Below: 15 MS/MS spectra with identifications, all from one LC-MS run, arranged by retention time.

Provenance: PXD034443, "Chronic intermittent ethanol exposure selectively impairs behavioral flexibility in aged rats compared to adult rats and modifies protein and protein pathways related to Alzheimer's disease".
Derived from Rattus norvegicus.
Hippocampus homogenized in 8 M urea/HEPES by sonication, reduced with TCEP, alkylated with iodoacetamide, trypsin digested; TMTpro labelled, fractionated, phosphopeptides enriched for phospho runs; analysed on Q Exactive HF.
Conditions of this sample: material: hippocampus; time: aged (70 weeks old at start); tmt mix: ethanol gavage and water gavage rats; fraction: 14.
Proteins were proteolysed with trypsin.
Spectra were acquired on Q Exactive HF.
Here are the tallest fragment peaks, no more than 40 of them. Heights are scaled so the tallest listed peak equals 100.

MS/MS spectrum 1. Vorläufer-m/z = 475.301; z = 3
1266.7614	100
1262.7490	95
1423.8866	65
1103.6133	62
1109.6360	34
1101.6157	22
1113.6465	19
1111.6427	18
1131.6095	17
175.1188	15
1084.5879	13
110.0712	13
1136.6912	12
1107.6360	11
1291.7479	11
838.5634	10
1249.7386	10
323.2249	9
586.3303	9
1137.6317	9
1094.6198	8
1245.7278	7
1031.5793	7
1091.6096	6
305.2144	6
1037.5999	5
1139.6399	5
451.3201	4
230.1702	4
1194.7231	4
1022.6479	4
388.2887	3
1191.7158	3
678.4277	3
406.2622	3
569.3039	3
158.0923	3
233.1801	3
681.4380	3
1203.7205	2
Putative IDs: {"[+304.2071]-TK[+304.2071]PSNLR": "fairly confident"}
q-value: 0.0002
Fragment ions:
175.1188 y1
586.3303 y5
406.2622 b1
838.5634 b2
1022.6479 b4
1136.6912 b5
158.0923 y1-NH3
569.3039 y5-NH3
1423.8866 precursor
305.2144 intact tag

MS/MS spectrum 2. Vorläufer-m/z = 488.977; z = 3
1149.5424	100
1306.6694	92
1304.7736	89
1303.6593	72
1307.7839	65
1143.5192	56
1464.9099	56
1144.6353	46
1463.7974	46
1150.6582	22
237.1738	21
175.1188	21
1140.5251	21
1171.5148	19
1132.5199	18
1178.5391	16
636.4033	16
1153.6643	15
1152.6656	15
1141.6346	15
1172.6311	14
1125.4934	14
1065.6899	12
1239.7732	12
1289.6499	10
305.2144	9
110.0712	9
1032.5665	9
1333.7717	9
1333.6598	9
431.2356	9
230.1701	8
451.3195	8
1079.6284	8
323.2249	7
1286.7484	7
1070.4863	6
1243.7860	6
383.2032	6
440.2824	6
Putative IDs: {"[+304.2071]-SIQK[+304.2071]PQR": "fairly confident"}
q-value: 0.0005
Fragment ions:
175.1188 y1
1065.6899 b4
383.2032 y3-NH3
1464.9099 precursor
305.2144 intact tag

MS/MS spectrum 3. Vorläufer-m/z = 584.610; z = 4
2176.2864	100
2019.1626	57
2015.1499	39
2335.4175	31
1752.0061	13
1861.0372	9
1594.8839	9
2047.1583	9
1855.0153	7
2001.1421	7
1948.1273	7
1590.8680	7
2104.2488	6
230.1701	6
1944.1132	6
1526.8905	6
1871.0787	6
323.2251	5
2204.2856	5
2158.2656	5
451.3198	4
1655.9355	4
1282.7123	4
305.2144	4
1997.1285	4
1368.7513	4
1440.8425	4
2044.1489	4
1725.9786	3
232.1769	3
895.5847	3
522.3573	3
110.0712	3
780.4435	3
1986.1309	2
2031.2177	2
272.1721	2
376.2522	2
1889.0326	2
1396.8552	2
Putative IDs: {"[+304.2071]-AK[+304.2071]SPMK[+304.2071]EEAK[+304.2071]": "fairly confident"}
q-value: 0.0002
Fragment ions:
451.3198 y1
522.3573 y2
780.4435 y4
1440.8425 y7
376.2522 b1
895.5847 b3
2335.4175 precursor
305.2144 intact tag

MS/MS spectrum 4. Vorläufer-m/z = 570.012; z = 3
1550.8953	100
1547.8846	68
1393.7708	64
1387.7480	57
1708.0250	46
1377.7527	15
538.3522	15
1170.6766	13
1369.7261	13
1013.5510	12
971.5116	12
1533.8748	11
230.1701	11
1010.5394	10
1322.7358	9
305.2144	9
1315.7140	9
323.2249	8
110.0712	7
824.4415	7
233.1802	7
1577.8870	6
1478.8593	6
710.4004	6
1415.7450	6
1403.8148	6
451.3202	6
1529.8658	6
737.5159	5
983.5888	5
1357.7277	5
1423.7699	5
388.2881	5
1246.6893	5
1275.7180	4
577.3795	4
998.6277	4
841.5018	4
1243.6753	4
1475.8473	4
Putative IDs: {"[+304.2071]-K[+304.2071]FNGDSK[+304.2071]": "fairly confident"}
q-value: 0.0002
Fragment ions:
451.3202 y1
538.3522 y2
710.4004 y4
824.4415 y5
971.5116 y6
737.5159 b1
998.6277 b3
1170.6766 b5
1708.0250 precursor
305.2144 intact tag

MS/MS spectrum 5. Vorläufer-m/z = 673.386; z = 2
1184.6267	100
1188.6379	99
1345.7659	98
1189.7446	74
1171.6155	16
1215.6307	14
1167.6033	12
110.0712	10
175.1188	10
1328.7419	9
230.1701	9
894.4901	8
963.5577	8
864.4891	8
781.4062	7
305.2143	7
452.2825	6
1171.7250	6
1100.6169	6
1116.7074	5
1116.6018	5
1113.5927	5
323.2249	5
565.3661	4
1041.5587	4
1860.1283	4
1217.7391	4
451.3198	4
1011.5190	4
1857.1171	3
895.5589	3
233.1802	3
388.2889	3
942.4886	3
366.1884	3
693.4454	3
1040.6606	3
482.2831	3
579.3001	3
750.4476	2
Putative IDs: {"[+304.2071]-FLGQNVHAR": "fairly confident"}
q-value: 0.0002
Fragment ions:
175.1188 y1
482.2831 y4
781.4062 y7
894.4901 y8
452.2825 b1
565.3661 b2
750.4476 b4
864.4891 b5
963.5577 b6
1100.6169 b7
366.1884 y3-NH3
579.3001 y5-NH3
1345.7659 precursor
110.0712 Imm-H
305.2143 intact tag

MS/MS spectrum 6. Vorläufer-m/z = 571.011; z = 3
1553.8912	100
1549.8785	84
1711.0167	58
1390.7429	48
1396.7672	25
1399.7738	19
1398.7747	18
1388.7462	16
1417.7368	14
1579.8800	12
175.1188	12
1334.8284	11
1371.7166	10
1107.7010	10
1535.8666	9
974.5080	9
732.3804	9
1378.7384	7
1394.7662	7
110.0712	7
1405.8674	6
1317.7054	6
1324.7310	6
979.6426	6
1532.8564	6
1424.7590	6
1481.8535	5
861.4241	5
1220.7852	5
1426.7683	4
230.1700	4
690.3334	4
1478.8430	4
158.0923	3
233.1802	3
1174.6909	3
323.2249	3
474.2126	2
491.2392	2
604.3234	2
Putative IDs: {"[+304.2071]-K[+304.2071]LEQLNAMR": "fairly confident"}
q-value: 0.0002
Fragment ions:
175.1188 y1
491.2392 y4
604.3234 y5
732.3804 y6
861.4241 y7
974.5080 y8
979.6426 b3
1107.7010 b4
1220.7852 b5
1334.8284 b6
1405.8674 b7
158.0923 y1-NH3
474.2126 y4-NH3
1711.0167 precursor

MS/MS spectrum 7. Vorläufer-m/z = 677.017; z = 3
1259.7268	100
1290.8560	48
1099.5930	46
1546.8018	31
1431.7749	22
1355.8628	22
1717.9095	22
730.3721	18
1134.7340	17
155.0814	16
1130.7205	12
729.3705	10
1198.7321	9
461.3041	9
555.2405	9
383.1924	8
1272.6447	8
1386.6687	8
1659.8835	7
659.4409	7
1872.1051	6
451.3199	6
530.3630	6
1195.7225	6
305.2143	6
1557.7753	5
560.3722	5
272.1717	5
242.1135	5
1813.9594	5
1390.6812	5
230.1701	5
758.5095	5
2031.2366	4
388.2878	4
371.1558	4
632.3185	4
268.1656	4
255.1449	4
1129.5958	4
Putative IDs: {"[+42.0106]-SSPGIDGDPK[+304.2071]PSC[+57.0215]LPR": "fairly confident"}
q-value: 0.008
Fragment ions:
272.1717 y2
632.3185 y5
729.3705 y6
371.1558 b4
255.1449 y2-NH3
305.2143 intact tag

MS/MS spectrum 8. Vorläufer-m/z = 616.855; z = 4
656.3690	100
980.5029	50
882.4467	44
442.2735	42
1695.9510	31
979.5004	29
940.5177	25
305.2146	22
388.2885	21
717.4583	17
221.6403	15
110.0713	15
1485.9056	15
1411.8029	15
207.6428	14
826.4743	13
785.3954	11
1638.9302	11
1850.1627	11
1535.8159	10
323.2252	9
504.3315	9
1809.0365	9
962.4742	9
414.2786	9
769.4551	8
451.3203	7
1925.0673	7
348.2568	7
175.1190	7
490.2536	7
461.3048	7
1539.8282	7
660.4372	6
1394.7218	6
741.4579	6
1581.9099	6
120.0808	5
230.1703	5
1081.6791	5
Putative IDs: {"[+304.2071]-HVDLGGGLK[+304.2071]PPGYYVQR": "confident"}
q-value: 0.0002
Fragment ions:
175.1190 y1
785.3954 y6
882.4467 y7
979.5004 y8
490.2536 y8(2+)
1411.8029 y9
1581.9099 y11
1638.9302 y12
1695.9510 y13
1809.0365 y14
442.2735 b1
221.6403 b1(2+)
656.3690 b3
769.4551 b4
826.4743 b5
940.5177 b7
1485.9056 b9
962.4742 y8-NH3
414.2786 a1
741.4579 a4
660.4372 internal-GGLK[+304.2071]
110.0713 Imm-H
305.2146 intact tag

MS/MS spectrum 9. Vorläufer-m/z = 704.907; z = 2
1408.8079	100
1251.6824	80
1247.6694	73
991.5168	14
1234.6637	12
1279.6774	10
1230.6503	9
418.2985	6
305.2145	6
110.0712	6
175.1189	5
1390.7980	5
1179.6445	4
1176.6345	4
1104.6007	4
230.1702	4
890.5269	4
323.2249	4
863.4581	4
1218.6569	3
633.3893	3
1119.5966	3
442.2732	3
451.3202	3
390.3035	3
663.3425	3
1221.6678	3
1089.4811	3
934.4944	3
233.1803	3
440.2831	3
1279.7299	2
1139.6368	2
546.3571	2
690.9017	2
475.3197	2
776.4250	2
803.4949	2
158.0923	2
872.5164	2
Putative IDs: {"[+304.2071]-LGASLGSLSSGR": "fairly confident"}
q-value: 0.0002
Fragment ions:
175.1189 y1
663.3425 y7
776.4250 y8
863.4581 y9
934.4944 y10
991.5168 y11
418.2985 b1
475.3197 b2
546.3571 b3
633.3893 b4
803.4949 b6
890.5269 b7
158.0923 y1-NH3
872.5164 b7-H2O
390.3035 a1
1408.8079 precursor
305.2145 intact tag

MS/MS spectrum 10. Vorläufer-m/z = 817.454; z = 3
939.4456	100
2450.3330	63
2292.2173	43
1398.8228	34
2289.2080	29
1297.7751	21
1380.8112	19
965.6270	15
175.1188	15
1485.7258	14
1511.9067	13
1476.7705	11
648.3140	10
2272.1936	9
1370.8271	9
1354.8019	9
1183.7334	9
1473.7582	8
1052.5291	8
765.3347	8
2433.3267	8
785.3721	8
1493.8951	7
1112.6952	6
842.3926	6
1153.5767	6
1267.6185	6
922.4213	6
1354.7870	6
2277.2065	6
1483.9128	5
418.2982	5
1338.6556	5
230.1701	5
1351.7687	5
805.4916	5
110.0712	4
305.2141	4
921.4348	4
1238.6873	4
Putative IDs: {"[+304.2071]-IK[+304.2071]DFANTIPGHGGIMDR": "confident"}
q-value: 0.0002
Fragment ions:
175.1188 y1
648.3140 y6
785.3721 y7
842.3926 y8
939.4456 y9
1052.5291 y10
1153.5767 y11
1267.6185 y12
1338.6556 y13
1485.7258 y14
418.2982 b1
965.6270 b3
1112.6952 b4
1183.7334 b5
1297.7751 b6
1398.8228 b7
1511.9067 b8
921.4348 y9-H2O
922.4213 y9-NH3
1380.8112 b7-H2O
1493.8951 b8-H2O
1370.8271 a7
1483.9128 a8
2450.3330 precursor
110.0712 Imm-H
305.2141 intact tag

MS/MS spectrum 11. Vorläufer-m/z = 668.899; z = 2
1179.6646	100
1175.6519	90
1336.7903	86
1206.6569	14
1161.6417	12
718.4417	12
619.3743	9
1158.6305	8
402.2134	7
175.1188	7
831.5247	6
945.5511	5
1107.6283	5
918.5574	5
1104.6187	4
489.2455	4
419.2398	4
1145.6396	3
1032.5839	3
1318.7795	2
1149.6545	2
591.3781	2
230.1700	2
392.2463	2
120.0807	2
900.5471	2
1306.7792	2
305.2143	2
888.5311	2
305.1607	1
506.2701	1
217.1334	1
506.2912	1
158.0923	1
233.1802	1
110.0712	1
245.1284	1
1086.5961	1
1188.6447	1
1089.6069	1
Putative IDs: {"[+304.2071]-SGGIVISPFR": "confident"}
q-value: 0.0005
Fragment ions:
175.1188 y1
419.2398 y3
506.2701 y4
888.5311 y8
945.5511 y9
392.2463 b1
506.2912 b3
619.3743 b4
718.4417 b5
831.5247 b6
918.5574 b7
158.0923 y1-NH3
305.1607 y2-NH3
402.2134 y3-NH3
489.2455 y4-NH3
900.5471 b7-H2O
591.3781 a4
1336.7903 precursor
120.0807 Imm-F
305.2143 intact tag

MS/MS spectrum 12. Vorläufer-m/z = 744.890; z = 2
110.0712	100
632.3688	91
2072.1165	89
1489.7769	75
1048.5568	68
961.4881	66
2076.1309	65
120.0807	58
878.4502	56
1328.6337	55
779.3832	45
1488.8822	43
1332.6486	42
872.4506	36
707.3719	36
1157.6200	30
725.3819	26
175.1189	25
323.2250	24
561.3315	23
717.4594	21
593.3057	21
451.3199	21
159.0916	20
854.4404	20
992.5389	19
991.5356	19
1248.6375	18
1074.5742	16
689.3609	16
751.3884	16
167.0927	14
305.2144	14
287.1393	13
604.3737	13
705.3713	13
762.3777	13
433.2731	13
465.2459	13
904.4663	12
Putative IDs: {"[+304.2071]-QC[+57.0215]WVLGHWV": "confident"}
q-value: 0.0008
Fragment ions:
433.2731 b1
593.3057 b2
779.3832 b3
878.4502 b4
991.5356 b5
1048.5568 b6
751.3884 a3
110.0712 Imm-H
159.0916 Imm-W
305.2144 intact tag
992.5389 b5 13C

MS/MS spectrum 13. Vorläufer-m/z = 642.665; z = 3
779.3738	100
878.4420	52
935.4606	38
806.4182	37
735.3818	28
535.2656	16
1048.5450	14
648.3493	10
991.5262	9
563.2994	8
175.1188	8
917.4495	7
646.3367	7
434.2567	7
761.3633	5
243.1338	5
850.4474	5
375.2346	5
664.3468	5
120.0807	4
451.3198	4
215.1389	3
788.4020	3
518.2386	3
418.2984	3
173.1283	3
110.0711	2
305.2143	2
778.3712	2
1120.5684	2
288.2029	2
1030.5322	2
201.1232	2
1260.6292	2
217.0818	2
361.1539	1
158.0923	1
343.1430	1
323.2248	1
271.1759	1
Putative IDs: {"[+304.2071]-EETDVLEASLC[+57.0215]SLR": "confident"}
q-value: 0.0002
Fragment ions:
175.1188 y1
288.2029 y2
375.2346 y3
535.2656 y4
648.3493 y5
735.3818 y6
806.4182 y7
935.4606 y8
1048.5450 y9
434.2567 b1
563.2994 b2
664.3468 b3
779.3738 b4
878.4420 b5
991.5262 b6
1120.5684 b7
158.0923 y1-NH3
271.1759 y2-NH3
518.2386 y4-NH3
788.4020 y7-H2O
917.4495 y8-H2O
1030.5322 y9-H2O
646.3367 b3-H2O
761.3633 b4-H2O
1260.6292 b9-H2O
850.4474 a5
173.1283 internal-SL-CO
201.1232 internal-SL
215.1389 internal-LE-CO
217.0818 internal-TD
243.1338 internal-LE
343.1430 internal-SLC[+57.0215]-H2O
361.1539 internal-SLC[+57.0215]
305.2143 intact tag

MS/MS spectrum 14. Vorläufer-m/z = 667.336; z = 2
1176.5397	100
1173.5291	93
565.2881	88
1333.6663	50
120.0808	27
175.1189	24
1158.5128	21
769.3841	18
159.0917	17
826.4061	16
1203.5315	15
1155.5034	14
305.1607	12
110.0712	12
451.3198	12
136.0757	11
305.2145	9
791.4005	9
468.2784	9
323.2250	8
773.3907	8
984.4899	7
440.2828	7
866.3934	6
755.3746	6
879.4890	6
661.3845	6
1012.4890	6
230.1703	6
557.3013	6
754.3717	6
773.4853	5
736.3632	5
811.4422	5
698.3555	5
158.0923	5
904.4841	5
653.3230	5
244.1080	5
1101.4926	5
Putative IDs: {"[+304.2071]-YWDGWFR": "confident"}
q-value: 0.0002
Fragment ions:
175.1189 y1
565.2881 y4
866.3934 y6
468.2784 b1
769.3841 b3
826.4061 b4
1012.4890 b5
158.0923 y1-NH3
305.1607 y2-NH3
440.2828 a1
984.4899 a5
1333.6663 precursor
120.0808 Imm-F
136.0757 Imm-Y
159.0917 Imm-W
305.2145 intact tag

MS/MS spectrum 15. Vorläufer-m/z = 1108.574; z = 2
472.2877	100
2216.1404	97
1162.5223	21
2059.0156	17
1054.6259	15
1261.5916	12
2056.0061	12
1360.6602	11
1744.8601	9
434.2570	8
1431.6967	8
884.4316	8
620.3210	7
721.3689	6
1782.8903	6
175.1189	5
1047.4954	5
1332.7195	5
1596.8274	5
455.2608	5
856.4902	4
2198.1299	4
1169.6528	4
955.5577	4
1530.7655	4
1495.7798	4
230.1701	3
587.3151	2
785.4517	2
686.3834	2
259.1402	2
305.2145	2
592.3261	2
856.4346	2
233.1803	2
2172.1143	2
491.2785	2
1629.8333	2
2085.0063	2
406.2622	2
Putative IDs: {"[+304.2071]-EGETYYDVVAVVDPVTR": "confident"}
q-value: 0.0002
Fragment ions:
175.1189 y1
472.2877 y4
587.3151 y5
686.3834 y6
785.4517 y7
856.4902 y8
955.5577 y9
1054.6259 y10
1169.6528 y11
1332.7195 y12
1495.7798 y13
1596.8274 y14
1782.8903 y16
434.2570 b1
491.2785 b2
620.3210 b3
721.3689 b4
884.4316 b5
1047.4954 b6
1162.5223 b7
1261.5916 b8
1360.6602 b9
1431.6967 b10
1530.7655 b11
1629.8333 b12
1744.8601 b13
259.1402 y2-NH3
455.2608 y4-NH3
406.2622 a1
592.3261 a3
856.4346 a5
2216.1404 precursor
305.2145 intact tag